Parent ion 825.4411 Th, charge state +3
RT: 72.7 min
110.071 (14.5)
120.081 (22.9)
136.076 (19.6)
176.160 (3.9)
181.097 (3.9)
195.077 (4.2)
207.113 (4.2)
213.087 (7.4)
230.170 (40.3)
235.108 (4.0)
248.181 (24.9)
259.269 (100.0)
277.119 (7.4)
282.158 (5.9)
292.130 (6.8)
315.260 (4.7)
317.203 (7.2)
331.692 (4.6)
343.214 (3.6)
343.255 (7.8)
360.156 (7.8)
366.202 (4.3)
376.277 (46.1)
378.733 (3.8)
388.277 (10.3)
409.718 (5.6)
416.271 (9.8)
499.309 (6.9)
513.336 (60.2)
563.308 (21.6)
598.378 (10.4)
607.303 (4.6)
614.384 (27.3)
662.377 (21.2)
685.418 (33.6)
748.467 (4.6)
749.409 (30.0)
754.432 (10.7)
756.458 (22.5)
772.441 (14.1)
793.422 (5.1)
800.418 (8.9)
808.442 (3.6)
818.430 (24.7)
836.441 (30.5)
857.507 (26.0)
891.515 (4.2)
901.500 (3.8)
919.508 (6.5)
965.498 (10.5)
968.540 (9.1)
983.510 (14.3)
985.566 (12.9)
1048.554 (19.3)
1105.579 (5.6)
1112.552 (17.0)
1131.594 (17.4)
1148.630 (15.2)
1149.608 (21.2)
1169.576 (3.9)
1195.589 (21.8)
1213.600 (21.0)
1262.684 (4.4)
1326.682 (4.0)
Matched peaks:
m/z 376.277: y_1
m/z 513.336: y_2
m/z 614.384: y_3
m/z 685.418: y_4
m/z 343.214: y_4++
m/z 756.458: y_5
m/z 378.733: y_5++
m/z 857.507: y_6
m/z 985.566: y_7
m/z 1148.630: y_8
m/z 317.203: b_1
m/z 416.271: b_2
m/z 563.308: b_3
m/z 662.377: b_4
m/z 749.409: b_5
m/z 836.441: b_6
m/z 983.510: b_7
m/z 1112.552: b_8
m/z 1213.600: b_9
m/z 1326.682: b_10
m/z 968.540: y_7-NH3
m/z 1131.594: y_8-NH3
m/z 499.309: b_3-CH4SO
m/z 598.378: b_4-CH4SO
m/z 772.441: b_6-CH4SO
m/z 818.430: b_6-H2O
m/z 919.508: b_7-CH4SO
m/z 965.498: b_7-H2O
m/z 1048.554: b_8-CH4SO
m/z 1149.608: b_9-CH4SO
m/z 1195.589: b_9-H2O
m/z 1262.684: b_10-CH4SO
m/z 388.277: a_2
m/z 808.442: a_6
m/z 207.113: internal SF-CO
m/z 235.108: internal SF
m/z 277.119: internal FE
m/z 292.130: internal YQ
m/z 110.071: imm H
m/z 120.081: imm F
m/z 136.076: imm Y
m/z 230.170: whole tag
Rank 1: [TMT6plex]-SVM[Oxidation]VSSFETIYQTAATHK[TMT6plex]
Confidence: confident, 99%
Explained intensity: 75% | Backbone bonds with an ion: 17 of 17 | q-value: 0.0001 | Protein match: Catabolic NAD-specific glutamate dehydrogenase RocG (rocG, P39633) | Position in protein: 382-399 | Precursor neutral mass: 2473.301 Da | Order taken from the database: none

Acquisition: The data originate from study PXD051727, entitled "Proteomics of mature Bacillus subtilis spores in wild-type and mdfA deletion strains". Sample organism: Bacillus subtilis PY79. Sample conditions: strain: PY79; material: mature spores; extract: high pH reversed-phase peptide fraction; fraction: 6. The enzyme used for digestion was trypsin. The mass spectrometer was Orbitrap Fusion.